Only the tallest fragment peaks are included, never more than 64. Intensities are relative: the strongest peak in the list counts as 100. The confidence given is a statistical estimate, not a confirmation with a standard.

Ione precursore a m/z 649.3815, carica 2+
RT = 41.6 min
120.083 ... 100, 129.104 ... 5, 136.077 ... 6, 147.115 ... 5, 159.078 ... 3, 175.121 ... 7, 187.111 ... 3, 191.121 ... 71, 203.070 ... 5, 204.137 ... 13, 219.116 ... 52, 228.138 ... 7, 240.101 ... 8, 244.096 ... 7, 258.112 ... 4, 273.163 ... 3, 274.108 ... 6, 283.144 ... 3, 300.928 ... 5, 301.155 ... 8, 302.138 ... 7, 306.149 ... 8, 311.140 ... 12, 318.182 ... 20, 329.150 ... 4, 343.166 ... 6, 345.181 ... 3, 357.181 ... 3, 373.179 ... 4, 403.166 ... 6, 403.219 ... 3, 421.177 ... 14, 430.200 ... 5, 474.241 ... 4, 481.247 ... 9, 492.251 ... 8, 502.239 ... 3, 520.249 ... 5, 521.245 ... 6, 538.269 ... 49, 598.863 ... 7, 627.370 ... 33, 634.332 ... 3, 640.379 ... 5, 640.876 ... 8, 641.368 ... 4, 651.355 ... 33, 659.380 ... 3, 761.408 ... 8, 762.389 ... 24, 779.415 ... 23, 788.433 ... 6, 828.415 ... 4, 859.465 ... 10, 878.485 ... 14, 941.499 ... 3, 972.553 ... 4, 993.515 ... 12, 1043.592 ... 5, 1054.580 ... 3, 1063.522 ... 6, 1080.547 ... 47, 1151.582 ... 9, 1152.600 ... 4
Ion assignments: 175.12 (y1 +R), 403.22 (y3 +PM), 343.17 (b4), 228.14 (a3), 640.38 (precursor-18^2), 640.88 (precursor-18^2 M+1)
First choice: TPGSIVAIRPMR
Confidence in the match: 90%
Mods: none; Monoisotopic mass: 1296.7336 Da; Precursor error: +11.4 ppm; Matched intensity: 5%; Bond coverage: 3 of 11; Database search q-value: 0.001; Protein: Cell shape-determining protein MreB (mbl, A0A1D2JY36)

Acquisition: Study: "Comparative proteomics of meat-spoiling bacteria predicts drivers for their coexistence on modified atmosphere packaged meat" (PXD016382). Recorded for this sample: material: bacterial cells; medium: meat simulation medium; time: exponential growth phase. Peptides were produced with trypsin as the protease. The instrument was Q Exactive HF-X, and the fragmentation method was HCD.